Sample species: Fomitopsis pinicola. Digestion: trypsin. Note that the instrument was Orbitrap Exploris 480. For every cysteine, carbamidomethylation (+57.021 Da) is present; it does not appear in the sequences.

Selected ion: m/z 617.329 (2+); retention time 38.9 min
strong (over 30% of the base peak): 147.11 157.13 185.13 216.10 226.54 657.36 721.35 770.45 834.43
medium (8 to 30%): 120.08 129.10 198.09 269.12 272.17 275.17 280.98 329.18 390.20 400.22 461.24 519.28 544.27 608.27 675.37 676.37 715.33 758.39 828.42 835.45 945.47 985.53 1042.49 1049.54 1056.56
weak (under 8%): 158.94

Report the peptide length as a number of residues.
The peptide is 12 residues long.

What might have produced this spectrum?
LASQLLM[Oxidation]ADGAK, strong, 85%; alternatively IASQLLM[Oxidation]ADGAK, very weak, 15%
The sequence fits with Ile and with Leu.

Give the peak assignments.
  129.10 y1-18
  147.11 y1
  157.13 a2
  185.13 b2
  198.09 internal SQ-18
  216.10 internal SQ
  275.17 y3
  329.18 internal SQL
  390.20 y4
  400.22 b4
  461.24 y5
  544.27 y6-64
  608.27 y6
  657.36 y7-64
  721.35 y7
  770.45 y8-64
  834.43 y8
  945.47 y9-17
  985.53 y10-64
  1049.54 y10
Likely co-fragmented peptide: ESARPSSLETIGVPSTSK [z=3] - y5 519.28, y7 675.37, b7 715.33, b8 828.42